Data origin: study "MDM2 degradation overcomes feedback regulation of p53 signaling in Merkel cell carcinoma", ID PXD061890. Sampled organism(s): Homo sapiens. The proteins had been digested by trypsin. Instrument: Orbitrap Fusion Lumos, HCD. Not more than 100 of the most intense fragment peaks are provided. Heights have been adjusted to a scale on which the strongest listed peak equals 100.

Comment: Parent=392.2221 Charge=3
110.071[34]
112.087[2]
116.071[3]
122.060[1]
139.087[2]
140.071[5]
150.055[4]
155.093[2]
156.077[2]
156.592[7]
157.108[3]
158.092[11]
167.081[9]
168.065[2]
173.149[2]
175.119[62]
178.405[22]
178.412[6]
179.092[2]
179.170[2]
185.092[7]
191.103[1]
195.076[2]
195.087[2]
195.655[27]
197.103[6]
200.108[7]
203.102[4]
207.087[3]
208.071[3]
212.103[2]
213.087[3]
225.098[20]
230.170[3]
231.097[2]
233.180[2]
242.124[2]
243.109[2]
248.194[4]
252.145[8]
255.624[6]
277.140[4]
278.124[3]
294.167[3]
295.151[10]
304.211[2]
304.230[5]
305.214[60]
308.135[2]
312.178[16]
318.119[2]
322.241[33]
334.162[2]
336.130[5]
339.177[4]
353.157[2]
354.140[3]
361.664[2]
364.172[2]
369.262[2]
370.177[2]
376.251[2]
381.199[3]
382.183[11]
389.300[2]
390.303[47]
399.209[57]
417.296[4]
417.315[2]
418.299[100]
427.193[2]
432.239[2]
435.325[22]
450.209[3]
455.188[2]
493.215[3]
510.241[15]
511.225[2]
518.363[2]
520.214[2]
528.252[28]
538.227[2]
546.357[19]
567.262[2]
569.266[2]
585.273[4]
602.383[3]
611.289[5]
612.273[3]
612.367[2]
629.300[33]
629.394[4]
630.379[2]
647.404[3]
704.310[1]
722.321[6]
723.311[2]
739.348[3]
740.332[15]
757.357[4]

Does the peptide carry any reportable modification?
Yes. Reportable: a TMTpro tag on the N-terminus.

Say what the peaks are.
  110.07 Imm-H
  112.09 Imm-R-NH3
  156.59 y2(2+)
  157.11 y1-H2O
  158.09 y1-NH3
  175.12 y1
  191.10 y3-H2O(2+)
  197.10 int(SH-CO)
  200.11 y3(2+)
  203.10 int(TE-CO)
  207.09 int(SH-H2O)
  213.09 int(TE-H2O)
  225.10 int(SH)
  231.10 int(TE)
  255.62 y4-H2O(2+)
  294.17 y2-H2O
  295.15 y2-NH3
  305.21 cleaved tag
  312.18 y2
  336.13 int(ESH-H2O)
  354.14 int(ESH)
  370.18 y6-H2O(2+)
  381.20 y3-H2O
  382.18 y3-NH3
  390.30 a1
  399.21 y3
  418.30 b1
  455.19 int(TESH)
  510.24 y4-H2O
  511.23 y4-NH3
  518.36 a2
  528.25 y4
  546.36 b2
  611.29 y5-H2O
  612.27 y5-NH3
  629.30 y5
  629.39 b3-H2O
  630.38 b3-NH3
  647.40 b3
  739.35 y6-H2O
  740.33 y6-NH3
  757.36 y6

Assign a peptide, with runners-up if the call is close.
* [TMTpro]-IQTESHR - secure, 99%

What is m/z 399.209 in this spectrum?
m/z 399.209 is assigned as y3, that is, the last 3 residues (SHR), charge 1+.